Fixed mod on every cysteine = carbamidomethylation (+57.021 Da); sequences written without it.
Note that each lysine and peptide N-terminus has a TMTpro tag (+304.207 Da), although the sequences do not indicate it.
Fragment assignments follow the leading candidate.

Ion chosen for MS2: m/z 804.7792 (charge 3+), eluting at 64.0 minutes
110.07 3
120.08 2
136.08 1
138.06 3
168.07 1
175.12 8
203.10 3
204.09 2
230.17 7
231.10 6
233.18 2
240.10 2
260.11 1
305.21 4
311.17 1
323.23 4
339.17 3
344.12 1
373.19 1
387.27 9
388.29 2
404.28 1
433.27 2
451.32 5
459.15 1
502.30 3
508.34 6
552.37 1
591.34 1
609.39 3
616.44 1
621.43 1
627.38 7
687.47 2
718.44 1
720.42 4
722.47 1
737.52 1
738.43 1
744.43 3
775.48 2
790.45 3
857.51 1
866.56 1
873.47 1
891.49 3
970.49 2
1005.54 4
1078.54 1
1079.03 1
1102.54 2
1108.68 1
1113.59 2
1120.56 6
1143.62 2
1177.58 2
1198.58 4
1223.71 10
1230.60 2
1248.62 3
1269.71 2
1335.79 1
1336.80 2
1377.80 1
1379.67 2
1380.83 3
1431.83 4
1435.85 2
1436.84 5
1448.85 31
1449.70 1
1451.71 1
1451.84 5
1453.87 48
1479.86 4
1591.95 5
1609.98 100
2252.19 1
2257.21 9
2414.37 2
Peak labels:
ion	m/z
y1 +K	451.32
y2 +G	508.34
y3 +I	621.43
y4 +T	722.47
y7 +YEE	1143.62
b1 +Q	433.27
b3 +AS	591.34
b6 +MKD	1269.71
imm. Y	136.08
whole tag	305.21
Candidates, best first:
* QASMKDYEETIGK, 0.90
PTMs: only the fixed ones
Molecular formula: C87[13C]21H177N19[15N]6O33S
Error: -1.3 ppm
Bonds covered: 7 of 12
Organism: Rattus norvegicus
Neutral mass: 2411.316 Da
Residues whose order the peaks leave open: A2-S3, M4-D6, Y7-E9

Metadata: Sampled organism(s): Rattus norvegicus. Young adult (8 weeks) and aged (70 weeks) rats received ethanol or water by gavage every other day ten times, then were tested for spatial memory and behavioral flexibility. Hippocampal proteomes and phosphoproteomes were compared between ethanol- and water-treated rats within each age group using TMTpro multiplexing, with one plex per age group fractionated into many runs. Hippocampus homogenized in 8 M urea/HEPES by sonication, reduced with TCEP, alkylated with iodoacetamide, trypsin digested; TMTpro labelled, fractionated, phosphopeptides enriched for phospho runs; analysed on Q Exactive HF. Proteolysis was carried out with trypsin. Spectra were acquired on Q Exactive HF.